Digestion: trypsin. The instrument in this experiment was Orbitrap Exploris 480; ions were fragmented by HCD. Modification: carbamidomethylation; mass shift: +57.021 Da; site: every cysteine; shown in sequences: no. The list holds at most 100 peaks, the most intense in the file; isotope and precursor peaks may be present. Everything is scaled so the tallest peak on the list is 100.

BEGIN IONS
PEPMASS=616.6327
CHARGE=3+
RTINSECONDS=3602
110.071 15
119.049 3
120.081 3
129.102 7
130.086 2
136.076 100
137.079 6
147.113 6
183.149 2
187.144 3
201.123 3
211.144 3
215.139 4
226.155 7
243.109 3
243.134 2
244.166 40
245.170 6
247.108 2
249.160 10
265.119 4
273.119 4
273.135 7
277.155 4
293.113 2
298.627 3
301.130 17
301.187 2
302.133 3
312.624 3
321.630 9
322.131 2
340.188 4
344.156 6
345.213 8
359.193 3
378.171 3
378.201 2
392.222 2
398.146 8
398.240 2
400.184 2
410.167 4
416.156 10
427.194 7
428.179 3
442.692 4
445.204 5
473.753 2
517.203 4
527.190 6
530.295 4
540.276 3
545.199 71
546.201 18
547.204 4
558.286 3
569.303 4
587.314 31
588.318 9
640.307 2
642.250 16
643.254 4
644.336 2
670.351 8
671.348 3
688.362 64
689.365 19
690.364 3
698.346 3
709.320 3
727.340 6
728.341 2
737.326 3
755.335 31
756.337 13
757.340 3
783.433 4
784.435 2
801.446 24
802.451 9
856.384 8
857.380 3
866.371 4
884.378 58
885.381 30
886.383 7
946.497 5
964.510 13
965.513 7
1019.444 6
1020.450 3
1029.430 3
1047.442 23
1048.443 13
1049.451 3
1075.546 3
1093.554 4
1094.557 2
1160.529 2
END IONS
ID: HYDEPLEYLTGNATPK (99%)
PTMs: none
Chemical formula: C83H122N20O28
Matched intensity: 94%
Measured neutral mass: 1846.876 Da
Peak annotations: 110.07 (immonium H), 129.10 (y1-H2O), 130.09 (y1-NH3), 136.08 (immonium Y), 137.08 (immonium Y 13C), 147.11 (y1), 183.15 (internal PL-CO), 187.14 (internal LT-CO), 211.14 (internal PL), 215.14 (internal LT), 226.16 (y2-H2O), 243.11 (internal GNA), 243.13 (internal LE), 244.17 (y2), 245.17 (y2 13C), 249.16 (internal YL-CO), 265.12 (internal EY-CO), 273.12 (internal TGN), 273.14 (a2), 277.16 (internal YL), 293.11 (internal EY), 301.13 (b2), 302.13 (b2 13C), 312.62 (b5-H2O^2), 321.63 (b5^2), 322.13 (b5^2 13C), 340.19 (internal EPL), 344.16 (internal TGNA), 345.21 (y3), 378.17 (b6^2), 378.20 (internal YLT), 392.22 (y8-H2O^2), 398.15 (b3-H2O), 398.24 (y4-H2O), 416.16 (b3), 442.69 (b7^2), 473.75 (y9-H2O^2), 517.20 (a4), 527.19 (b4-H2O), 530.30 (y5), 545.20 (b4), 546.20 (b4 13C), 547.20 (b4 13C2), 569.30 (y6-H2O), 587.31 (y6), 588.32 (y6 13C), 642.25 (b5), 643.25 (b5 13C), 670.35 (y7-H2O), 688.36 (y7), 689.37 (y7 13C), 690.36 (y7 13C2), 727.34 (a6), 728.34 (a6 13C), 737.33 (b6-H2O), 755.34 (b6), 756.34 (b6 13C), 757.34 (b6 13C2), 783.43 (y8-H2O), 784.44 (y8-H2O 13C), 801.45 (y8), 802.45 (y8 13C), 856.38 (a7), 857.38 (a7 13C), 866.37 (b7-H2O), 884.38 (b7), 885.38 (b7 13C), 886.38 (b7 13C2), 946.50 (y9-H2O), 964.51 (y9), 965.51 (y9 13C), 1019.44 (a8), 1020.45 (a8 13C), 1029.43 (b8-H2O), 1047.44 (b8), 1048.44 (b8 13C), 1049.45 (b8 13C2), 1075.55 (y10-H2O), 1093.55 (y10), 1094.56 (y10 13C), 1160.53 (b9)